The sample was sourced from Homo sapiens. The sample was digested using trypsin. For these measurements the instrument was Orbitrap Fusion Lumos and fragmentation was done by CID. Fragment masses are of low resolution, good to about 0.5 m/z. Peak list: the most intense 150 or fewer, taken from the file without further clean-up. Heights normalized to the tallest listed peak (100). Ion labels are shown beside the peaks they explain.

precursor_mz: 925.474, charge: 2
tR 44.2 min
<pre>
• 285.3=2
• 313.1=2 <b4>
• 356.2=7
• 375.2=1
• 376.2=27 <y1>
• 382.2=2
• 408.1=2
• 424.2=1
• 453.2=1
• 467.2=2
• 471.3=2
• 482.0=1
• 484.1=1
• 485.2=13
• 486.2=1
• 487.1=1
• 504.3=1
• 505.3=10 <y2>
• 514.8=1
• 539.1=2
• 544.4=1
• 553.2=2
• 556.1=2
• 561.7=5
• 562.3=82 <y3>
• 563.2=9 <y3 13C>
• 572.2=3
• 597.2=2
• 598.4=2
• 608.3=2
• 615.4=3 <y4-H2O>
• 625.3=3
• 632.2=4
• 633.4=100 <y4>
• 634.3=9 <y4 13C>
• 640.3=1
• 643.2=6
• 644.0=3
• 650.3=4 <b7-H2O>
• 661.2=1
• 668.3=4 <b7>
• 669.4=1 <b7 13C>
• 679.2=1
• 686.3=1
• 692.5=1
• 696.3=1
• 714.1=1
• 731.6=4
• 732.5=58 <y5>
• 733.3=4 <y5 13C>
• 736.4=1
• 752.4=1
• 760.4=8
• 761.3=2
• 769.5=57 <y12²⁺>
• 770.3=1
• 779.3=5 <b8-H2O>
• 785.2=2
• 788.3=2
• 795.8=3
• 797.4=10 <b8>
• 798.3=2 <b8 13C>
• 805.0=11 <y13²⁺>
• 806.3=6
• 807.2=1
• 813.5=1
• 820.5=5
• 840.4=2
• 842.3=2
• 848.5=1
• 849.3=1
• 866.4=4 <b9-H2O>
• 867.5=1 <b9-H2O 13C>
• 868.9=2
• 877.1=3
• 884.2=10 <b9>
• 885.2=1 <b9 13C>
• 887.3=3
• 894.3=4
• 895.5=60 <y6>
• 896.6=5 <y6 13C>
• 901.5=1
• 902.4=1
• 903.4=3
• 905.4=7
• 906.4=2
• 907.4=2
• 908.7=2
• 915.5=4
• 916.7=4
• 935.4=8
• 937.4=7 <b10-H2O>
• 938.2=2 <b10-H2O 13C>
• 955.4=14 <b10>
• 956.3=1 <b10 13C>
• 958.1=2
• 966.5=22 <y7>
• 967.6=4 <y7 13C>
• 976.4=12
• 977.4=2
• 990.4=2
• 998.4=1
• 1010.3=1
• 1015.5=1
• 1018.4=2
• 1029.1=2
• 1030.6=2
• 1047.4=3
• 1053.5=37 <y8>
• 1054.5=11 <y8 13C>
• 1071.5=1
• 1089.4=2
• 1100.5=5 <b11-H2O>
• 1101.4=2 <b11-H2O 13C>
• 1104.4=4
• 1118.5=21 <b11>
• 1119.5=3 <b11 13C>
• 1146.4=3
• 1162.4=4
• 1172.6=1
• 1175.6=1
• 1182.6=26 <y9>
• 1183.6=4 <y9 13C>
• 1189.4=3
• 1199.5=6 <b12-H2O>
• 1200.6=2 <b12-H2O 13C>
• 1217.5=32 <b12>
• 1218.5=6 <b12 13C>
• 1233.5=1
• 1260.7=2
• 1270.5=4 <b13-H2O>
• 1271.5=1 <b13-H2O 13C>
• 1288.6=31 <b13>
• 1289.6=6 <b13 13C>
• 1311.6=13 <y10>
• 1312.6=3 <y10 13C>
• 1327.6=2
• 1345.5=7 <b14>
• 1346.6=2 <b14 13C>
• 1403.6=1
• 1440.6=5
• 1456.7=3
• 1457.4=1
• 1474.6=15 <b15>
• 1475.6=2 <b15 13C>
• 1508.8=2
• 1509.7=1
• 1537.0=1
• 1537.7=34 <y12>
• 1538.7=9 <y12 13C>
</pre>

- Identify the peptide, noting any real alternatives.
  LGAAPEEESAYVAGEK(+229.16) 99%